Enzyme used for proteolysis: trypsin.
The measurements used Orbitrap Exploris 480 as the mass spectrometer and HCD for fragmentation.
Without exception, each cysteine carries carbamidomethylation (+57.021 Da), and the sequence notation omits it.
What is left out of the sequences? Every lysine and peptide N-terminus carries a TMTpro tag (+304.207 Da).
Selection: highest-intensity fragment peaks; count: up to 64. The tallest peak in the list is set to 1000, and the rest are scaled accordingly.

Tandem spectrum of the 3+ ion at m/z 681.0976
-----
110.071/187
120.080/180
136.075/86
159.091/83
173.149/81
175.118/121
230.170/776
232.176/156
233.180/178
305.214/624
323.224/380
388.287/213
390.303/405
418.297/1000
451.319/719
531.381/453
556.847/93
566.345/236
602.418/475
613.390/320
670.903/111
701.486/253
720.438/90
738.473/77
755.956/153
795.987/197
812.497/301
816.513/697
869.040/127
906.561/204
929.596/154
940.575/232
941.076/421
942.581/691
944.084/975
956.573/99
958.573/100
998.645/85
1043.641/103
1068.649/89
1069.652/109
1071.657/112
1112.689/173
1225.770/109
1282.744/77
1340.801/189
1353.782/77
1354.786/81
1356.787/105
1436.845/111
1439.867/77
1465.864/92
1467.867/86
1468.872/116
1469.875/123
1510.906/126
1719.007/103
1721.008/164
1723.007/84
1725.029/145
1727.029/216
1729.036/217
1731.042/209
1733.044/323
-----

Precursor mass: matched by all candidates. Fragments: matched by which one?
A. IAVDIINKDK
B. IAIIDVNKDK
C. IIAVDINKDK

C, IIAVDINKDK.

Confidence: almost certain, 99%
Fragment matches:
* 305.21 = cleaved tag
* 390.30 = a1
* 418.30 = b1
* 451.32 = y1
* 531.38 = b2
* 556.85 = y4^2+
* 566.35 = y2
* 602.42 = b3
* 613.39 = y5^2+
* 670.90 = y6^2+
* 701.49 = b4
* 720.44 = y7^2+
* 738.47 = b8^2+
* 755.96 = y8^2+
* 795.99 = b9^2+
* 812.50 = y9^2+
* 816.51 = b5
* 929.60 = b6
* 998.65 = y3
* 1043.64 = b7
* 1112.69 = y4
* 1225.77 = y5
* 1340.80 = y6
* 1439.87 = y7
* 1510.91 = y8